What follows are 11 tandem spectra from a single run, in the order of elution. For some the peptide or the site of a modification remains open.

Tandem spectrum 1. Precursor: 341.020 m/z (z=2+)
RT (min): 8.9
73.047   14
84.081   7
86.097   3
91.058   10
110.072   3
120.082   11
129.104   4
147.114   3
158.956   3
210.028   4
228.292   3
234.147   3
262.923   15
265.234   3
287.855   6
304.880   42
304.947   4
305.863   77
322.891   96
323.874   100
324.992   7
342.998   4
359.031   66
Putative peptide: unknown

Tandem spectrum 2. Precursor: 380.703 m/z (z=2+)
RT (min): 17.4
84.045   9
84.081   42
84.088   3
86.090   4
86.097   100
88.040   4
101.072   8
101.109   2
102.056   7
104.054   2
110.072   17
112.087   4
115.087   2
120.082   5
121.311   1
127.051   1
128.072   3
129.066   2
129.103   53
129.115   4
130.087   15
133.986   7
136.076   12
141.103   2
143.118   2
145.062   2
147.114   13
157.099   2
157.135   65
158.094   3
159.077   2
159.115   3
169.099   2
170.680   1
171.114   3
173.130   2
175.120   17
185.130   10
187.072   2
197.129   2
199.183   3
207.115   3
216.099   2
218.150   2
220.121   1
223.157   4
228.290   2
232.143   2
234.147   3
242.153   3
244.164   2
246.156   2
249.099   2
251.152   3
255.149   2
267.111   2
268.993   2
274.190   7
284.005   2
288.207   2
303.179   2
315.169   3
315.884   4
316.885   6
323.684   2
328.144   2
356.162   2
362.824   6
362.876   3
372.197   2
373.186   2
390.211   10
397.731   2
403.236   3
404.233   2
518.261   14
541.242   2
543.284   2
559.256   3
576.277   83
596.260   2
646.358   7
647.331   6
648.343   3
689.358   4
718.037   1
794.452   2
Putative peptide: ALGESQR
ID confidence: fair
Alternatives: none
Fragment assignments: 175.12 y(1), 303.18 y(2), 390.21 y(3), 576.28 y(5), 689.36 y(6), 185.13 b(2), 242.15 b(3), 158.09 y(1)-NH3, 372.20 y(3)-H2O, 373.19 y(3)-NH3, 559.26 y(5)-NH3, 157.14 a(2), 143.12 int(LG-CO), 159.08 int(GE-CO), 171.11 int(LG), 187.07 int(GE), 216.10 int(SQ), 84.05 immonium E-H2O, 86.10 immonium L/I, 101.07 immonium Q, 102.06 immonium E, 112.09 immonium R-NH3, 129.12 immonium R

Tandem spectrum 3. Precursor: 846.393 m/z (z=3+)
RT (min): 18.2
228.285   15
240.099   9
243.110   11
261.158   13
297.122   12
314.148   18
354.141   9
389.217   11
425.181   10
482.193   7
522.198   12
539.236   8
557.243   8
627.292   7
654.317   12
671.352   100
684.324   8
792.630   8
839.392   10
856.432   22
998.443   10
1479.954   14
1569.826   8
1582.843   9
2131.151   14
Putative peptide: not identified

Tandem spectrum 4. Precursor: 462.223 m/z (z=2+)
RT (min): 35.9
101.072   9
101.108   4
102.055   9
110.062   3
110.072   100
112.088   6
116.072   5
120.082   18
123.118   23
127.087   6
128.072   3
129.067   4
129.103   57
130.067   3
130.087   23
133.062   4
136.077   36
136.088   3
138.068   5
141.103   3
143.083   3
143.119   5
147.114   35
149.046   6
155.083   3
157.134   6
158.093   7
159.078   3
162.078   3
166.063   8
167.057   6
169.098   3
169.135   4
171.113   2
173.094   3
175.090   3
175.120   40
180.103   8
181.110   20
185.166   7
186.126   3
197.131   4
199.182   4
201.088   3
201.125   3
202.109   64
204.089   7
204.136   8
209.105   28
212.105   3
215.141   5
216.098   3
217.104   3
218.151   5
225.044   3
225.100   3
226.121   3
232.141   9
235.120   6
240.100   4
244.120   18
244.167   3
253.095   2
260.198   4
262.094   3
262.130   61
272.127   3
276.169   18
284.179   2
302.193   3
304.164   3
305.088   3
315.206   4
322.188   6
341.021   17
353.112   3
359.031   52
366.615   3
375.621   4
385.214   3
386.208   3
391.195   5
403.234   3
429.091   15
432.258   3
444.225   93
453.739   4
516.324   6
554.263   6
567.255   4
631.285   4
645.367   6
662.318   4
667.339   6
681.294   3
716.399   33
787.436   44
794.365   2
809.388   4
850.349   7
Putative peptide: unassigned

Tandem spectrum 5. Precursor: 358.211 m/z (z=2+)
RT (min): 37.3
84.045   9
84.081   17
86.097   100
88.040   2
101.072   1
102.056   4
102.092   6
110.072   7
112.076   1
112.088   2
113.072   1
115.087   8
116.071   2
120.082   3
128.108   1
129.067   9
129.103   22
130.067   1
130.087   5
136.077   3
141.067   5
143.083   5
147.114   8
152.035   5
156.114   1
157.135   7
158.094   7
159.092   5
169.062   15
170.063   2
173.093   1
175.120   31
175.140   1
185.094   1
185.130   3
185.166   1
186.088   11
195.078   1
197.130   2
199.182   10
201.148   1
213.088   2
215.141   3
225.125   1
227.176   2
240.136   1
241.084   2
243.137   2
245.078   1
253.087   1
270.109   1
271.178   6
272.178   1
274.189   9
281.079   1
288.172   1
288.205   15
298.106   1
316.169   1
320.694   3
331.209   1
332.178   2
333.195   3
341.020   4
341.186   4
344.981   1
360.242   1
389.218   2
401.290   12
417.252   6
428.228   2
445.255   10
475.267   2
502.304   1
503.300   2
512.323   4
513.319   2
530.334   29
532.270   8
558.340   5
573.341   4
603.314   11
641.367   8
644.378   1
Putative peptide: AAALDVR
ID confidence: good
Alternatives: none
Modifications: none
Calculated mass: 714.4024 Da
Protein: Interferon-related developmental regulator 2 (A0A8R2M6I8)
Fragment assignments: 175.12 y(1), 274.19 y(2), 389.22 y(3), 502.30 y(4), 573.34 y(5), 644.38 y(6), 143.08 b(2), 158.09 y(1)-NH3, 115.09 a(2), 86.10 immonium L/I, 88.04 immonium D, 112.09 immonium R-NH3

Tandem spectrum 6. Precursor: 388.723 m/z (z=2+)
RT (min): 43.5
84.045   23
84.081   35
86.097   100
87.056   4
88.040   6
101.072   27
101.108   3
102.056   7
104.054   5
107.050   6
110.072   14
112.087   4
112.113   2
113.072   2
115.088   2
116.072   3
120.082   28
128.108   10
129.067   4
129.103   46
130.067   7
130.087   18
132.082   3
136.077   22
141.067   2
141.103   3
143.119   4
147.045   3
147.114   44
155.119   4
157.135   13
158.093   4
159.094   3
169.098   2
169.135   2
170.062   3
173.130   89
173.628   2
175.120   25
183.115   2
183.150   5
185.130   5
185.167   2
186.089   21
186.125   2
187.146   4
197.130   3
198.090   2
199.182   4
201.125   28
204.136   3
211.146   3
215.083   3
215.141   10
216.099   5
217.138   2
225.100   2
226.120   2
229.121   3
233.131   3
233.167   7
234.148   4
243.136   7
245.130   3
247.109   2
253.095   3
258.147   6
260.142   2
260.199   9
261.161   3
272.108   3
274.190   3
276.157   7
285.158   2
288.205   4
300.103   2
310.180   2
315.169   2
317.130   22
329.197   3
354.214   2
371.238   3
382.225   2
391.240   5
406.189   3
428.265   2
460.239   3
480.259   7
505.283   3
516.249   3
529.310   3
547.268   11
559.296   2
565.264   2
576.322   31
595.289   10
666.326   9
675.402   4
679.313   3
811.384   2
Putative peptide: TVANMIK
ID confidence: good
Alternatives: none
Modifications: none
Calculated mass: 775.4262 Da
Protein: S-phase kinase-associated protein (733106, Q1HQ42)
Fragment assignments: 147.11 y(1), 260.20 y(2), 391.24 y(3), 505.28 y(4), 576.32 y(5), 201.13 b(2), 129.10 y(1)-H2O, 130.09 y(1)-NH3, 559.30 y(5)-NH3, 183.12 b(2)-H2O, 173.13 a(2), 285.16 int(VAN), 317.13 int(ANM), 84.08 immonium K-NH3, 86.10 immonium L/I, 87.06 immonium N, 101.11 immonium K, 104.05 immonium M

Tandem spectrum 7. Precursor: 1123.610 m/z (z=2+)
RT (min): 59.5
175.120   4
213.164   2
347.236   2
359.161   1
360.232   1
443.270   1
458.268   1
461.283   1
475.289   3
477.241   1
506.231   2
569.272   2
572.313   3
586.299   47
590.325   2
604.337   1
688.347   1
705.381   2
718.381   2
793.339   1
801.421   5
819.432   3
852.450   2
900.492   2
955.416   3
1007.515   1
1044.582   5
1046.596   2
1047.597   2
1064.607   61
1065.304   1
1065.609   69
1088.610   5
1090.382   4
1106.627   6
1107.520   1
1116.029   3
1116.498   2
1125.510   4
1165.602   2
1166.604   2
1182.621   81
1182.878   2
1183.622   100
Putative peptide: unidentified

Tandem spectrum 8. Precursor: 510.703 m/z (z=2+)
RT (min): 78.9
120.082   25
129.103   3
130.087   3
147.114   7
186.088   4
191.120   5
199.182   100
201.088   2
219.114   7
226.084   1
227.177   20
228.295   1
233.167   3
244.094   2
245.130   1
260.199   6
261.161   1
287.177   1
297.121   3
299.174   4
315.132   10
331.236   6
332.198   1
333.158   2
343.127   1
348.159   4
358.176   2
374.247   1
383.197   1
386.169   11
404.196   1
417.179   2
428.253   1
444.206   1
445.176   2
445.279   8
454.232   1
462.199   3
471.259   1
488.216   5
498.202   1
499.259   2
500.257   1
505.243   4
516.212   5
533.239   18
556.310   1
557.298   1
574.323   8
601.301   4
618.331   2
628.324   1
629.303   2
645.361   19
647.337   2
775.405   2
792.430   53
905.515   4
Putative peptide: unknown
Part of the spectrum fits: LIFAENAIK, charge 2, m/z 509.80; its peaks: 147.11 y(1), 227.18 b(2), 260.20 y(2), 331.24 y(3), 374.25 b(3), 445.28 b(4), 574.32 b(5), 645.36 y(6), 792.43 y(7), 905.52 y(8)

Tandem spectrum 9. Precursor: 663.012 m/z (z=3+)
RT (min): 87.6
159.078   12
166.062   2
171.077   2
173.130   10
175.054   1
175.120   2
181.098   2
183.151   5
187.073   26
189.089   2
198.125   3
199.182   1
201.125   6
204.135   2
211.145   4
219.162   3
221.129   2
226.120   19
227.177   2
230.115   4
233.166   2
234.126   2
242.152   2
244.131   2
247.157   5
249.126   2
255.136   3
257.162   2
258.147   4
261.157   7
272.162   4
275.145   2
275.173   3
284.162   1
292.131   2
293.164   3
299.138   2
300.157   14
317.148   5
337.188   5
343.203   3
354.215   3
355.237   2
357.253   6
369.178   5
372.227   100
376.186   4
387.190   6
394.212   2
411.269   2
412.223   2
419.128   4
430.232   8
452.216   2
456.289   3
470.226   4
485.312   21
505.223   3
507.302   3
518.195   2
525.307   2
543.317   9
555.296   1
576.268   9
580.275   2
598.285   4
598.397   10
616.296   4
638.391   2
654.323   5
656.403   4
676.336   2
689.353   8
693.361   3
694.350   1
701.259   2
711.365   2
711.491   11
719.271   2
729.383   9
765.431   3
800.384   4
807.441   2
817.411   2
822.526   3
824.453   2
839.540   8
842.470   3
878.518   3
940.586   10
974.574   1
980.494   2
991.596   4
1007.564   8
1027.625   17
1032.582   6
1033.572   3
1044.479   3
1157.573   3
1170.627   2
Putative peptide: unassigned
Part of the spectrum fits: DALSTQIIIPQK, charge 2, m/z 663.89; its peaks: 187.07 b(2), 275.17 y(2), 300.16 b(3), 372.23 y(3), 387.19 b(4), 485.31 y(4), 598.40 y(5), 616.30 b(6), 729.38 b(7), 839.54 y(7), 940.59 y(8)

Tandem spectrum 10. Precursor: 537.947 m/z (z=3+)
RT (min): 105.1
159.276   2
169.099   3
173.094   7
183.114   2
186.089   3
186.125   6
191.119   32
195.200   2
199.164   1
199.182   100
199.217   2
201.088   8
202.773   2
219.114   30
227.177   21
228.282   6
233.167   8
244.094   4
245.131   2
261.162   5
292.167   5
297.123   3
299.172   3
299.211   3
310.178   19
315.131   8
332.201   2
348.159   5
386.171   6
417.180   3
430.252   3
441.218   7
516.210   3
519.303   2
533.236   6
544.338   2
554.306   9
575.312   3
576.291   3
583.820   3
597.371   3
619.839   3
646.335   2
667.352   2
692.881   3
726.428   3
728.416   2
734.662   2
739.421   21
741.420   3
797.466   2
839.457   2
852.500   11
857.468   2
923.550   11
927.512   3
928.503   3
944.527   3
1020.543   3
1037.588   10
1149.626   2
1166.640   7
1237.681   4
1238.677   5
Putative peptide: no reliable match

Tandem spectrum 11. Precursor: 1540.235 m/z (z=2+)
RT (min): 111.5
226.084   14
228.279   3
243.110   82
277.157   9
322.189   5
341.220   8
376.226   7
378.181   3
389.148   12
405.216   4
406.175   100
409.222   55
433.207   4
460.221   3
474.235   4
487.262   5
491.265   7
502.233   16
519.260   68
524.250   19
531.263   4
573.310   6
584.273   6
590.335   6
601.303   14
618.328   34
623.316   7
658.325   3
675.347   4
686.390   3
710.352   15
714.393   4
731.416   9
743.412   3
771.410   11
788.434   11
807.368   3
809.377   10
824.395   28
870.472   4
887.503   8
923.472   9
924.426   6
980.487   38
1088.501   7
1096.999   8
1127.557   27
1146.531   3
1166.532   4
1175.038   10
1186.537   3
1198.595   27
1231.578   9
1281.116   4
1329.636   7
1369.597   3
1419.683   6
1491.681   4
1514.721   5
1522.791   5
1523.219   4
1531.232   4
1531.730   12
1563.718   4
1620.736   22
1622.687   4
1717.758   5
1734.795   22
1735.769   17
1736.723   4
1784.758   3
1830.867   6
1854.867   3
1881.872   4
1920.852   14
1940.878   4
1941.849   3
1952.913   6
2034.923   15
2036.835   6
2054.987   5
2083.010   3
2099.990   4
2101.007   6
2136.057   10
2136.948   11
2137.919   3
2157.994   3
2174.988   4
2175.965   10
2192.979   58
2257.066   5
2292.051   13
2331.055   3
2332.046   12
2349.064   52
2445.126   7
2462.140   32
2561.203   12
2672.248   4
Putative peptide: no confident match

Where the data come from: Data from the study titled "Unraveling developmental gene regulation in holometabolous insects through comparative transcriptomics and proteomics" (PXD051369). The material is from Bombyx mori. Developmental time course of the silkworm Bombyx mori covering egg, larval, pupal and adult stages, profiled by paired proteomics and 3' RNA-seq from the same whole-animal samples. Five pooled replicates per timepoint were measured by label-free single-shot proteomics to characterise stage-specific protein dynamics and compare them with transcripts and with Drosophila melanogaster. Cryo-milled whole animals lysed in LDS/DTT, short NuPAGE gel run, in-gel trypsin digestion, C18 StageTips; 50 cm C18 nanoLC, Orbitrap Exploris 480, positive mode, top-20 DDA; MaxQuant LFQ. Sample details: material: whole animal; time: egg, freshly laid (white); stage: egg. For digestion, trypsin was used. These are HCD spectra acquired on Orbitrap Exploris 480.